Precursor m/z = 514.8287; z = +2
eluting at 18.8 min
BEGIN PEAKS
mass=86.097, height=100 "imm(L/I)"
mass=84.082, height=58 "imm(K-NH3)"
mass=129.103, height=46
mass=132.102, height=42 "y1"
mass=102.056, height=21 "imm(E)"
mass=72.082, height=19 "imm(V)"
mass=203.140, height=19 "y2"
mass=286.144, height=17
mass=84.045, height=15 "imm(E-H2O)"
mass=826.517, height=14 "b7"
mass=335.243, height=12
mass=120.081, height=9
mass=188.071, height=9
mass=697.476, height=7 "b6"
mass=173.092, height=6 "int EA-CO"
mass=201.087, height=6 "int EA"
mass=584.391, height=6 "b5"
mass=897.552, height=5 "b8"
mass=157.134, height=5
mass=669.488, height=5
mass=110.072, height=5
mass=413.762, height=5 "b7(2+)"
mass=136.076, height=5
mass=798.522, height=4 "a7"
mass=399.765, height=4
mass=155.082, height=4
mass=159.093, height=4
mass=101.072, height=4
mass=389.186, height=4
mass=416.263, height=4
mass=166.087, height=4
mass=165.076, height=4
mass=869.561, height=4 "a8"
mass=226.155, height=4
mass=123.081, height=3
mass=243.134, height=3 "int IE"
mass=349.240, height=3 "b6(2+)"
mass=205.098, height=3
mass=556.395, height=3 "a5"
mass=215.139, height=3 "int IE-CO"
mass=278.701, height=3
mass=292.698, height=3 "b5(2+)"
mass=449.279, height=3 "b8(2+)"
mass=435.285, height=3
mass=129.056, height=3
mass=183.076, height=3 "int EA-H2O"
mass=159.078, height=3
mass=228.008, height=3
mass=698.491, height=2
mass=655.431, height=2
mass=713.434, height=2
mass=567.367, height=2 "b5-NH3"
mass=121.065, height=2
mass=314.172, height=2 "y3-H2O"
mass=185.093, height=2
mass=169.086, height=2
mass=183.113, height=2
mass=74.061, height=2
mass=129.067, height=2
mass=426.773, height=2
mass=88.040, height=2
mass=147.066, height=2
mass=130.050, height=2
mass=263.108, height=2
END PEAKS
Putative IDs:
#1 KIRSVIEAL - very strong, 98%
PTMs: none; Intensity explained: 64%; Bond coverage: 4 of 8; Protein: Putative Vitamin B12 transporter BtuB (NITMOv2_1830, A0A0K2GBC1); Location: 74-82; Organism: Nitrospira moscoviensis; Order not fixed by the main ion series: K1-V5

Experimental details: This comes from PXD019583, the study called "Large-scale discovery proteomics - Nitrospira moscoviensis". This sample is of Nitrospira moscoviensis origin. Sample conditions: strain: M-1; genome: NZ_CP011801.1; material: cells; medium: NOB mineral salts medium with nitrite; setting: membrane bioreactor, steady state; extract: membrane protein fraction (DDM solubilised). Digested with chymotrypsin. Acquired on Q Exactive.